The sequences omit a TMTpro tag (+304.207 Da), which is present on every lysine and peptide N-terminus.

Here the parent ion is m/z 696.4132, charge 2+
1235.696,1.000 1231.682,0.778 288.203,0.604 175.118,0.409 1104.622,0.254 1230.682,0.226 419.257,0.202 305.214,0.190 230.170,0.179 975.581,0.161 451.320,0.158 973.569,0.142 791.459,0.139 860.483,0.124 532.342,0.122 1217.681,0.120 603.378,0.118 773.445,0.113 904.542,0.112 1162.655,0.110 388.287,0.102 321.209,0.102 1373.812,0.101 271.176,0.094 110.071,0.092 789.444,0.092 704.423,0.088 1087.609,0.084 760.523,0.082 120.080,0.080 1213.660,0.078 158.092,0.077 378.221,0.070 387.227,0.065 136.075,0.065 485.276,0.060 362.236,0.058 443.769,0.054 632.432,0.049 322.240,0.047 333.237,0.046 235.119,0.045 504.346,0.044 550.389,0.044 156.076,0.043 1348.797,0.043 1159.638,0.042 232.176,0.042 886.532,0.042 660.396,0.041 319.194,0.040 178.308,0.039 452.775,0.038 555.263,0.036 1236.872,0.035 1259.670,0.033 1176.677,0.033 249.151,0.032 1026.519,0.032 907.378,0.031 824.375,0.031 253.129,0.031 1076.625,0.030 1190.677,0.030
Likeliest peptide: NLATSLAELR, probability 99%
Elemental formula: C54[13C]7H107N15[15N]2O19 | Monoisotopic mass: 1390.8105 Da | Error: +1.0 ppm | Explained intensity: 41% | Organism: Mus musculus | Neutral mass: 1390.812 Da | Order not fixed by the main ion series: none
Fragment assignments: 175.118 -> y1; 288.203 -> y2; 789.444 -> y7; 860.483 -> y8; 973.569 -> y9; 419.257 -> b1; 532.342 -> b2; 603.378 -> b3; 704.423 -> b4; 791.459 -> b5; 904.542 -> b6; 975.581 -> b7; 1104.622 -> b8; 158.092 -> y1-NH3; 271.176 -> y2-NH3; 773.445 -> b5-H2O; 886.532 -> b6-H2O; 504.346 -> a2; 1076.625 -> a8; 305.214 -> tag ion

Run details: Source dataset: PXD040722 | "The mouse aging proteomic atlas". This sample is of Mus musculus origin. Sample details: strain: C57BL/6J; genotype: wild type; mixed in run: ages 6, 15, 24 and 30 months. Proteolytic enzyme: trypsin. Note that the instrument was Orbitrap Fusion Lumos.